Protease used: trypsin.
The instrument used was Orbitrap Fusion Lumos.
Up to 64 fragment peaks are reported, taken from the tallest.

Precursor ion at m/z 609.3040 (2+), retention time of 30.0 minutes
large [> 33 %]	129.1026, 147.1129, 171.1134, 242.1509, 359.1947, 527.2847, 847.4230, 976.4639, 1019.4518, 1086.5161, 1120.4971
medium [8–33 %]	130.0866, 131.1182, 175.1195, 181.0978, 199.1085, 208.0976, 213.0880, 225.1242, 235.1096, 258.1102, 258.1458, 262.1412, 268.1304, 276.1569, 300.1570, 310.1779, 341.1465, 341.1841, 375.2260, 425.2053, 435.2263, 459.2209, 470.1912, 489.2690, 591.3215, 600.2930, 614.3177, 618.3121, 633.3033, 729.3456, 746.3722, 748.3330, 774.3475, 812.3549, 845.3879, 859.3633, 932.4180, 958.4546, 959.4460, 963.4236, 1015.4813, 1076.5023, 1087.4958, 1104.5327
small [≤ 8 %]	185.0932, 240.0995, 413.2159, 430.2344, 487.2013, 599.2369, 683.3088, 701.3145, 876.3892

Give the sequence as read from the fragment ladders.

The precursor at m/z 609.3040 with charge 2+ has a neutral mass of 1216.593 Da.

Reading from the C-terminal end, the y series starts at water plus a proton (19.018):
y1 147.1129: +128.0951 = K
y2 276.1569: +129.0440 = E
y3 375.2260: +99.0691 = V
y4 489.2690: +114.0430 = N
y5 618.3121: +129.0431 = E
y6 746.3722: +128.0601 = Q
y7 847.4230: +101.0508 = T
y8 976.4639: +129.0409 = E
y9 1104.5327: +128.0688 = Q
The whole peptide (MH+) lies 113.07 above the last y ion, matching L/I

From a start of one proton (1.007), the b ions read from the N-terminal end:
b2 242.1509: +241.1436 = tentatively L/I + Q, order unknown
b 729.3456: +487.1947 = a gap, not read here

The assignment is IQETQENVEK, and calculation gives its mass as 1216.594 Da. These steps cannot tell L from I.

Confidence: 0.99
Fragment matches:
ion	m/z
y8	976.4639
y7	847.4230
y9-H2O	1086.5161
y1	147.1129
y1-H2O	129.1026
b2	242.1509
y9-NH3	1087.4958
y5	618.3121
y4	489.2690
y2	276.1569
y2-H2O	258.1458
y3	375.2260
y8-H2O	958.4546
y6	746.3722
b6	729.3456
y1-NH3	130.0866
b2-NH3	225.1242
y9	1104.5327
y8-NH3	959.4460